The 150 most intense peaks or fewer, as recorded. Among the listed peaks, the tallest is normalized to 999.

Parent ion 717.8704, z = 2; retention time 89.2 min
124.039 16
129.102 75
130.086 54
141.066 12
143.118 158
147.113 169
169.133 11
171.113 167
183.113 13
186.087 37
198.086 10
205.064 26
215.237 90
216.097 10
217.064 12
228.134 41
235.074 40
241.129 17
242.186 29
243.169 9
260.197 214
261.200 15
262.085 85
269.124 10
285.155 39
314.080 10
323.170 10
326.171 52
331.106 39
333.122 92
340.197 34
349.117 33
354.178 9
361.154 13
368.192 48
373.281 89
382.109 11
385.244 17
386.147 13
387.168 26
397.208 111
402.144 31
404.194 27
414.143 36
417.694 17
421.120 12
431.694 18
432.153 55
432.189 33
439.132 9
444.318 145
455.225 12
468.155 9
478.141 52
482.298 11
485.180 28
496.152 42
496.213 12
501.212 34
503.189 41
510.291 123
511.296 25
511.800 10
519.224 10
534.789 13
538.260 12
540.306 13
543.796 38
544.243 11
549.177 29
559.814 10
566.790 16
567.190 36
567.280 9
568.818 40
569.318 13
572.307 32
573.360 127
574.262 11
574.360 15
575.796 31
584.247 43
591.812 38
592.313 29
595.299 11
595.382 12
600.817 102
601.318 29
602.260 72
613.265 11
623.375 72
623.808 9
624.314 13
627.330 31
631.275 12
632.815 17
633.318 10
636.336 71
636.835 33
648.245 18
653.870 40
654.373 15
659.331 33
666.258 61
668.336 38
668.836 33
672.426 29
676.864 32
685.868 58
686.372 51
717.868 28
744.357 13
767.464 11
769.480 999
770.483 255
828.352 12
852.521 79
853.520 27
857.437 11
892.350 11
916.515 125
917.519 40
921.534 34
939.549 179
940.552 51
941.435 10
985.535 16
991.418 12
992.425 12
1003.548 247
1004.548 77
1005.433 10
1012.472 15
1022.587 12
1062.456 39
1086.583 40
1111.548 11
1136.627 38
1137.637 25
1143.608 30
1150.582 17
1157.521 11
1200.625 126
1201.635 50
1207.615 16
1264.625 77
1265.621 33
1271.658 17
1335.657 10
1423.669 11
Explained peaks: y1-H2O (129.10); y1-NH3 (130.09); a2 (143.12); y1 (147.11); b2 (171.11); int AGG (186.09); int GM[Oxidation] (205.06); int M[Oxidation]S-H2O (217.06); b3 (228.13); int M[Oxidation]S (235.07); y2-H2O (242.19); y2-NH3 (243.17); y2 (260.20); y2 13C (261.20); int GGM[Oxidation] (262.09); b4 (285.16); int PVE (326.17); int AGGM[Oxidation] (333.12); int GGM[Oxidation]S (349.12); b5-CH4SO (368.19); y3 (373.28); int M[Oxidation]SM[Oxidation] (382.11); y7 2+ (385.24); int PVEA (397.21); a5 (404.19); b5 (432.19); int GM[Oxidation]SM[Oxidation] (439.13); y4 (444.32); b6-CH4SO (455.23); b6-H2O (501.21); int PVEAI (510.29); int PVEAI 13C (511.30); b6 (519.22); y10-CH4SO 2+ (543.80); y10-H2O 2+ (566.79); y10-NH3 2+ (567.28); y5 (573.36); y5 13C (574.36); y10 2+ (575.80); y11-H2O 2+ (595.30); y12-CH4SO 2+ (600.82); y12-CH4SO 2+ 13C (601.32); b7-CH4SO (602.26); int PVEAIL (623.38); y12-H2O 2+ (623.81); y12-H2O 2+ 13C (624.31); y12 2+ (632.82); y12 2+ 13C (633.32); y13-CH4SO 2+ (636.34); y13-CH4SO 2+ 13C (636.84); b7-H2O (648.25); y13-H2O 2+ (659.33); b7 (666.26); y13 2+ (668.34); y13 2+ 13C (668.84); y6 (672.43); prec-CH4SO 2+ (685.87); prec-CH4SO 2+ 13C (686.37); prec 2+ (717.87); y7 (769.48); y7 13C (770.48); y8-CH4SO (852.52); y8-CH4SO 13C (853.52); y8 (916.52); y8 13C (917.52); y9-CH4SO (939.55); y9-CH4SO 13C (940.55); y9-H2O (985.54); b10 (991.42); b10 13C (992.43); y9 (1003.55); y9 13C (1004.55); b11 (1062.46); y10-CH4SO (1086.58); b12-CH4SO (1111.55); y11-CH4SO (1143.61); y10 (1150.58); b12-H2O (1157.52); y12-CH4SO (1200.63); y12-CH4SO 13C (1201.64); y11 (1207.62); y12 (1264.63); y12 13C (1265.62); y13-CH4SO (1271.66); y13 (1335.66)
Likeliest peptide: VAGGM[Oxidation]SM[Oxidation]PVEAILK
Probability correct: 99%
Alternative assignments: none
Formula: C61H107N15O20S2 | Calculated monoisotopic mass: 1433.7258 Da | Error: +0.3 ppm | Bonds covered: 13 of 13 | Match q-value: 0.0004 | Observed mass: 1433.726 Da | Order taken from the database: none

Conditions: Sample details: organism: microbial mat metagenome (Epsilon- and Gammaproteobacteria); material: filamentous microbial biofilm; setting: shallow-water marine gas vent, about 3 m depth; extract: total protein, Laemmli buffer and urea, in-gel trypsin digest; method: label-free nanoLC-MS/MS, C18, Q Exactive HF, data-dependent acquisition. The proteins underwent trypsin digestion.